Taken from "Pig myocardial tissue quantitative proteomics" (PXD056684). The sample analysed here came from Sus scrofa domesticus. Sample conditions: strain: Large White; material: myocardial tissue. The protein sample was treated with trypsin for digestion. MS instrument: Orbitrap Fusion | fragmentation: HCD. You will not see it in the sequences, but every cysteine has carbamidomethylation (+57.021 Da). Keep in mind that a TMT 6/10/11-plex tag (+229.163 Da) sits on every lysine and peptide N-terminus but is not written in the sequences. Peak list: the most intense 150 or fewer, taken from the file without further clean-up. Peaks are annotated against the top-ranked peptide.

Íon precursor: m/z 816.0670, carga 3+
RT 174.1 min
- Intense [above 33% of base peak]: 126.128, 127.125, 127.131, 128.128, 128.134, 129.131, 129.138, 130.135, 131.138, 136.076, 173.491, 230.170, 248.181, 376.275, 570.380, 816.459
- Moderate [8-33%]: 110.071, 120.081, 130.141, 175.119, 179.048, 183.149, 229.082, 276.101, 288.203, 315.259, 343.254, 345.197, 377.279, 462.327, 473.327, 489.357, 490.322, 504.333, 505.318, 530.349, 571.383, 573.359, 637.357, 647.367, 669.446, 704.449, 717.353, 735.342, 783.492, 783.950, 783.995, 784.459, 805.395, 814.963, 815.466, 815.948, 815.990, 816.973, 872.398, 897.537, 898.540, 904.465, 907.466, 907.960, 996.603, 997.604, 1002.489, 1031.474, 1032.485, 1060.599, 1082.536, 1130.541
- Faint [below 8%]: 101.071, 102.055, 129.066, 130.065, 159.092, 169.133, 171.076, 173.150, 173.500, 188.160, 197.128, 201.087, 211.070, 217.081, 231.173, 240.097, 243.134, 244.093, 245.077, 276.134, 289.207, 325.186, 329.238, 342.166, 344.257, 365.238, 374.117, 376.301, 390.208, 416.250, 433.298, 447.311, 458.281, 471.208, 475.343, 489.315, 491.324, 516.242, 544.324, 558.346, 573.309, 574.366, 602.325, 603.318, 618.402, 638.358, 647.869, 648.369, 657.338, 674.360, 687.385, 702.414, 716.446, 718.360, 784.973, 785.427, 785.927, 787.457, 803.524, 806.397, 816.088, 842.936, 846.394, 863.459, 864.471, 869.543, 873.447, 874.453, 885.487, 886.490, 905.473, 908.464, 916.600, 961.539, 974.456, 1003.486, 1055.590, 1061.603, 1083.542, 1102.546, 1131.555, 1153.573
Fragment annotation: 175.119 [y1 +R] | 288.203 [y2 +L] | 735.342 [y6] | 872.398 [y7 +H] | 1082.536 [y9 +PL] | 1153.573 [y10 +A] | 416.250 [b1 +W] | 602.325 [b2 +W] | 717.353 [b3 +D] | 846.394 [b4 +E] | 974.456 [b5 +Q] | 1031.474 [b6 +G] | 1130.541 [b7 +V] | 1003.486 [a6] | 1102.546 [a7] | 101.071 [immonium Q] | 102.055 [immonium E] | 110.071 [immonium H] | 136.076 [immonium Y] | 159.092 [immonium W] | 230.170 [tag ion] | 126.128 [reporter ion] | 127.125 [reporter ion] | 127.131 [reporter ion] | 128.128 [reporter ion] | 128.134 [reporter ion] | 129.131 [reporter ion] | 129.138 [reporter ion] | 130.135 [reporter ion] | 130.141 [reporter ion] | 131.138 [reporter ion] | 231.173 [tag ion iso1] | 289.207 [y2 iso1] | 718.360 [b3 iso1] | 1032.485 [b6 iso1] | 1083.542 [y9 iso1]
Possible peptides:
  WWDEQGVYAPLHSMNDLR - confident, 99%
Error: +2.2 ppm | Cleavages seen: 13 of 17 | Observed mass: 2445.179 Da